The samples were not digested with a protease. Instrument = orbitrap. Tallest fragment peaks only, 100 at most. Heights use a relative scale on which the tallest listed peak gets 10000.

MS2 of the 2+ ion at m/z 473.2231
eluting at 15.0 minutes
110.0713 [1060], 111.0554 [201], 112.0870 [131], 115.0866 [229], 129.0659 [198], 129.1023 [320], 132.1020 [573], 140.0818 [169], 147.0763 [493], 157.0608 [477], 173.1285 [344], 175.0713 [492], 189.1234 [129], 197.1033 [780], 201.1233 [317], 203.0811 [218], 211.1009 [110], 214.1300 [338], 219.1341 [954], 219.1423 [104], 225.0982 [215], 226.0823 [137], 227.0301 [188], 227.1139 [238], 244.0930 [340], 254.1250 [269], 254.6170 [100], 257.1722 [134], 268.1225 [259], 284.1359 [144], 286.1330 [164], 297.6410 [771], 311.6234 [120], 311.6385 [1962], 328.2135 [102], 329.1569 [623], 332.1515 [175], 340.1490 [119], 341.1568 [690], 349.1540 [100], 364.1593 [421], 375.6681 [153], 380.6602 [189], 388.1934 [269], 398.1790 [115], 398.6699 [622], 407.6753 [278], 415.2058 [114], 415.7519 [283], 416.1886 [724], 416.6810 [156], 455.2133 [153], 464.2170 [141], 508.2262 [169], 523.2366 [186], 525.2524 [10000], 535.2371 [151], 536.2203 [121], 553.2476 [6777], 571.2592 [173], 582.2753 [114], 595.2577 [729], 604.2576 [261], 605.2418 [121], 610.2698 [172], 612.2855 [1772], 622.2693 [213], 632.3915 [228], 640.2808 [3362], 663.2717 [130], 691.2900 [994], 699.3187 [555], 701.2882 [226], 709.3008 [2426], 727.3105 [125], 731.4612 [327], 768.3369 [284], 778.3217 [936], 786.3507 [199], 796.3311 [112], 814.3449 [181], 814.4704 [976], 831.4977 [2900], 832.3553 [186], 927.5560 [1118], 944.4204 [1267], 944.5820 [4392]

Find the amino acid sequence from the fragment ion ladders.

For the precursor at m/z 473.2231 in charge state 2+, the neutral mass is 944.432 Da.

Here is the b series, read from the N-terminus and starting from a proton (1.007):
b2 214.1300: +213.1227 = maybe G + R, or N + V; order not shown
b3 329.1569: +115.0269 = D
b4 416.1886: +87.0317 = S
b5 553.2476: +137.0590 = H
b6 640.2808: +87.0332 = S
b7 727.3105: +87.0297 = S
b8 814.3449: +87.0344 = S
Taking water and the last b ion from MH+ leaves 113.08 = L/I

What the steps support is [gap 213.1227]DSHSSSL; they leave the rest open. Any L could be I.

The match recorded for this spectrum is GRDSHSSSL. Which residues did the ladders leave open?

GR accounts for the 213.1227 gap (calc. 213.123).
Total: 944.431 Da calculated, 944.432 Da from the precursor.

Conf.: very high, 99%
Peak assignments: imm H at 110.0713, imm R-NH3 at 112.0870, y1 at 132.1020, b2-NH3 at 197.1033, y2-H2O at 201.1233, b2 at 214.1300, y2 at 219.1341, b5-H2O++ at 268.1225, b6-H2O++ at 311.6385, b3 at 329.1569, b7++ at 364.1593, a4 at 388.1934, b4-H2O at 398.1790, b8-H2O++ at 398.6699, b8++ at 407.6753, b4 at 416.1886, p-H2O++ at 464.2170, a5 at 525.2524, b5-H2O at 535.2371, b5-NH3 at 536.2203, b5 at 553.2476, a6 at 612.2855, b6-H2O at 622.2693, b6 at 640.2808, a7 at 699.3187, b7-H2O at 709.3008, b7 at 727.3105, a8 at 786.3507, b8-H2O at 796.3311, b8 at 814.3449